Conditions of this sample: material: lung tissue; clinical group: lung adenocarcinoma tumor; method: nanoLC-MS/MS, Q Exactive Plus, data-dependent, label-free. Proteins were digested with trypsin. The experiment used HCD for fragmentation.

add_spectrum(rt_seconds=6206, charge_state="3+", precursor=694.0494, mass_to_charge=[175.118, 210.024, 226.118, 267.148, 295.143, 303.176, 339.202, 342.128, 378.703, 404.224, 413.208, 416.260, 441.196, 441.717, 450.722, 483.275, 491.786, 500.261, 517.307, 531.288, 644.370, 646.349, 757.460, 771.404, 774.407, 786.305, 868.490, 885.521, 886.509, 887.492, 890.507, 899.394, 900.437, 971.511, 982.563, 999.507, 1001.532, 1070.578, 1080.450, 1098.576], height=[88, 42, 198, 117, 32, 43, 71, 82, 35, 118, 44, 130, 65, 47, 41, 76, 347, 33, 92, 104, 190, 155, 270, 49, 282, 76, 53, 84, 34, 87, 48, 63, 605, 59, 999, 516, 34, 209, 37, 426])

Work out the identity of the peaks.
175.118 → y1+ +R
416.260 → y3+ +QL
531.288 → y4+ +D
644.370 → y5+ +L
757.460 → y6+ +L
885.521 → y7+ +Q
982.563 → y8+ +P
491.786 → y8++
771.404 → b7+
900.437 → b8+ +E
450.722 → b8++
999.507 → b9+ +V
500.261 → b9++
1098.576 → b10+ +V
868.490 → y7-NH3+
483.275 → y8-NH3++
441.717 → b8-H2O++
971.511 → a9+
1070.578 → a10+
226.118 → int(PQ)
339.202 → int(PQL)

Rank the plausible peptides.
DAVRN[Deamidated]LTEVVPQLLDQLR
P(correct): 99%
Runners-up: none

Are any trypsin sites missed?
Yes; the enzyme missed 1, after R4.